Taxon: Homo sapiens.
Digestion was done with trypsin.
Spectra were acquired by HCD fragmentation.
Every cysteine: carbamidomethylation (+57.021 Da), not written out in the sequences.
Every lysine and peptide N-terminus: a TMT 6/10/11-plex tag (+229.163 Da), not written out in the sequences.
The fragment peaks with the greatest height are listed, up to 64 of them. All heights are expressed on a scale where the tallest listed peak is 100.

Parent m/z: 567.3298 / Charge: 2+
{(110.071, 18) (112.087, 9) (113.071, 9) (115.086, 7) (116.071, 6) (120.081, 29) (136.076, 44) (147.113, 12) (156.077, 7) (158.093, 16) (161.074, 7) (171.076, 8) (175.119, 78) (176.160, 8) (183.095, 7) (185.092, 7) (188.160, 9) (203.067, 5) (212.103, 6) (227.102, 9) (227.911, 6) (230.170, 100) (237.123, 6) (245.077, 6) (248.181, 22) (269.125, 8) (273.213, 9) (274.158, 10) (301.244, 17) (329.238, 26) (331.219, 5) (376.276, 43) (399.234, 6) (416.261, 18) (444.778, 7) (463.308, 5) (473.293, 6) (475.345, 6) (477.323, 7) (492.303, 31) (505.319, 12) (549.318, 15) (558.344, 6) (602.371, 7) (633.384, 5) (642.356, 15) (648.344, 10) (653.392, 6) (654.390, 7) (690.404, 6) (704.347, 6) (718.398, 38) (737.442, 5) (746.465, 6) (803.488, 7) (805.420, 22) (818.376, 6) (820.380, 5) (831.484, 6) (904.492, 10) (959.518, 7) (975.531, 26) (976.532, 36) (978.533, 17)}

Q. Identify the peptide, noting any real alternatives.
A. VYPELQR (0.95)

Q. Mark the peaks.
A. 175.119 = y1; 416.261 = y3; 642.356 = y5; 805.420 = y6; 329.238 = b1; 492.303 = b2; 718.398 = b4; 831.484 = b5; 158.093 = y1-NH3; 399.234 = y3-NH3; 301.244 = a1; 690.404 = a4; 803.488 = a5; 112.087 = imm(R-NH3); 136.076 = imm(Y); 230.170 = cleaved tag

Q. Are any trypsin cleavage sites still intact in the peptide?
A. The peptide contains none.

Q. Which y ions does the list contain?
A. y1, y3, y5 and y6.

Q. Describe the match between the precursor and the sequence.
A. Theoretical m/z = 567.3295, thus error = +0.6 ppm.

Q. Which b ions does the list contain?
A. b1, b2, b4 and b5.